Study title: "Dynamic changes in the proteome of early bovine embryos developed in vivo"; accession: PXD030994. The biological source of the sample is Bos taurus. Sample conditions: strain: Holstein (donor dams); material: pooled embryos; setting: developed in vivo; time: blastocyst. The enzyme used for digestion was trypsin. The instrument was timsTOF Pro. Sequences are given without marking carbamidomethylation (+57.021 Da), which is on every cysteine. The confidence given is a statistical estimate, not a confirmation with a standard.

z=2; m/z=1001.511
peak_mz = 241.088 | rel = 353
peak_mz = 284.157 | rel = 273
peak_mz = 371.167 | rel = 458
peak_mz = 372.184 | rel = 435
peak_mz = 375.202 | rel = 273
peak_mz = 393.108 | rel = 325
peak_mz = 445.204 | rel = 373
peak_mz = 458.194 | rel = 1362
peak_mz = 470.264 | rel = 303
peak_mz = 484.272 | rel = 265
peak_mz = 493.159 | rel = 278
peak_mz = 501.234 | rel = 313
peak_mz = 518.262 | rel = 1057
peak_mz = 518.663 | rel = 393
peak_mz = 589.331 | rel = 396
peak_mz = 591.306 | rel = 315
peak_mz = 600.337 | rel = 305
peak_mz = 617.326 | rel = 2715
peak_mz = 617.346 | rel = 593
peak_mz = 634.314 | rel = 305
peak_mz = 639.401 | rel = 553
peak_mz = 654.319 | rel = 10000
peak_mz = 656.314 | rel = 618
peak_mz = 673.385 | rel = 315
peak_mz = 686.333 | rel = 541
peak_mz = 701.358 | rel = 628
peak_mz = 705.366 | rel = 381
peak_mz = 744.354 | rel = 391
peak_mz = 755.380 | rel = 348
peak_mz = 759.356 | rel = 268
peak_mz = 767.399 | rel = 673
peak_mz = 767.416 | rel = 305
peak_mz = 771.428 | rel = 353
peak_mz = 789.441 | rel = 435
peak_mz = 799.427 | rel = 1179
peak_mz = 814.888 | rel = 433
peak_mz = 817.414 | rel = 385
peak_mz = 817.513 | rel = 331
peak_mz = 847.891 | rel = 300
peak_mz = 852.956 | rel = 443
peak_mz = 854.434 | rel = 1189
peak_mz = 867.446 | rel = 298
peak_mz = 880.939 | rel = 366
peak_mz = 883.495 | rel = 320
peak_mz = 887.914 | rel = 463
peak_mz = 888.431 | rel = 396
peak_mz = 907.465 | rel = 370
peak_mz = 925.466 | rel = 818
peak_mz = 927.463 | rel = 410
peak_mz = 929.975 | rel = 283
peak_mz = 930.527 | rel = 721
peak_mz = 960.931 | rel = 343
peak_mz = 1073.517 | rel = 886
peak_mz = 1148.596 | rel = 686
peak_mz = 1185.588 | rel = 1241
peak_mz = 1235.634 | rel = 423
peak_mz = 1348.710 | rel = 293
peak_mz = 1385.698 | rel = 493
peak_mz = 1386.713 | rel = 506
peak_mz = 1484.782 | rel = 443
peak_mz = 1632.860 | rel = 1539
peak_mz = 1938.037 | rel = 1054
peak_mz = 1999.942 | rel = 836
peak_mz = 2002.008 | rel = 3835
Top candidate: LEQFVSLLM(ox)ASIPVSGHTG
Confidence: high, 99%
Modifications: oxidation on M9; Calculated mass: 2001.0241 Da; Matched intensity: 54%; Bonds covered: 10 of 18; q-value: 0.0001; Observed mass: 2001.007 Da; Stretches of unproven order: L1-F4, S6-L7, P13-V14, G16-G19
Identified fragments:
peak_mz = 241.088 | rel = 353 | ion = unknown
peak_mz = 284.157 | rel = 273 | ion = internal PVS
peak_mz = 371.167 | rel = 458 | ion = y4
peak_mz = 372.184 | rel = 435 | ion = unknown
peak_mz = 375.202 | rel = 273 | ion = internal QFV
peak_mz = 393.108 | rel = 325 | ion = unknown
peak_mz = 445.204 | rel = 373 | ion = unknown
peak_mz = 458.194 | rel = 1362 | ion = y5
peak_mz = 470.264 | rel = 303 | ion = unknown
peak_mz = 484.272 | rel = 265 | ion = unknown
peak_mz = 493.159 | rel = 278 | ion = unknown
peak_mz = 501.234 | rel = 313 | ion = b4-NH3
peak_mz = 518.262 | rel = 1057 | ion = b4
peak_mz = 518.663 | rel = 393 | ion = unknown
peak_mz = 589.331 | rel = 396 | ion = a5
peak_mz = 591.306 | rel = 315 | ion = unknown
peak_mz = 600.337 | rel = 305 | ion = unknown
peak_mz = 617.326 | rel = 2715 | ion = b5
peak_mz = 617.346 | rel = 593 | ion = unknown
peak_mz = 634.314 | rel = 305 | ion = unknown
peak_mz = 639.401 | rel = 553 | ion = unknown
peak_mz = 654.319 | rel = 10000 | ion = y7
peak_mz = 656.314 | rel = 618 | ion = unknown
peak_mz = 673.385 | rel = 315 | ion = unknown
peak_mz = 686.333 | rel = 541 | ion = unknown
peak_mz = 701.358 | rel = 628 | ion = unknown
peak_mz = 705.366 | rel = 381 | ion = unknown
peak_mz = 744.354 | rel = 391 | ion = unknown
peak_mz = 755.380 | rel = 348 | ion = unknown
peak_mz = 759.356 | rel = 268 | ion = unknown
peak_mz = 767.399 | rel = 673 | ion = y8
peak_mz = 767.416 | rel = 305 | ion = unknown
peak_mz = 771.428 | rel = 353 | ion = unknown
peak_mz = 789.441 | rel = 435 | ion = unknown
peak_mz = 799.427 | rel = 1179 | ion = b7-H2O
peak_mz = 814.888 | rel = 433 | ion = unknown
peak_mz = 817.414 | rel = 385 | ion = unknown
peak_mz = 817.513 | rel = 331 | ion = unknown
peak_mz = 847.891 | rel = 300 | ion = unknown
peak_mz = 852.956 | rel = 443 | ion = unknown
peak_mz = 854.434 | rel = 1189 | ion = y9
peak_mz = 867.446 | rel = 298 | ion = unknown
peak_mz = 880.939 | rel = 366 | ion = unknown
peak_mz = 883.495 | rel = 320 | ion = unknown
peak_mz = 887.914 | rel = 463 | ion = unknown
peak_mz = 888.431 | rel = 396 | ion = unknown
peak_mz = 907.465 | rel = 370 | ion = y10-H2O
peak_mz = 925.466 | rel = 818 | ion = y10
peak_mz = 927.463 | rel = 410 | ion = unknown
peak_mz = 929.975 | rel = 283 | ion = unknown
peak_mz = 930.527 | rel = 721 | ion = b8
peak_mz = 960.931 | rel = 343 | ion = unknown
peak_mz = 1073.517 | rel = 886 | ion = unknown
peak_mz = 1148.596 | rel = 686 | ion = b10
peak_mz = 1185.588 | rel = 1241 | ion = y12
peak_mz = 1235.634 | rel = 423 | ion = b11
peak_mz = 1348.710 | rel = 293 | ion = b12
peak_mz = 1385.698 | rel = 493 | ion = y14
peak_mz = 1386.713 | rel = 506 | ion = y14 M+1
peak_mz = 1484.782 | rel = 443 | ion = y15
peak_mz = 1632.860 | rel = 1539 | ion = unknown
peak_mz = 1938.037 | rel = 1054 | ion = unknown
peak_mz = 1999.942 | rel = 836 | ion = unknown
peak_mz = 2002.008 | rel = 3835 | ion = unknown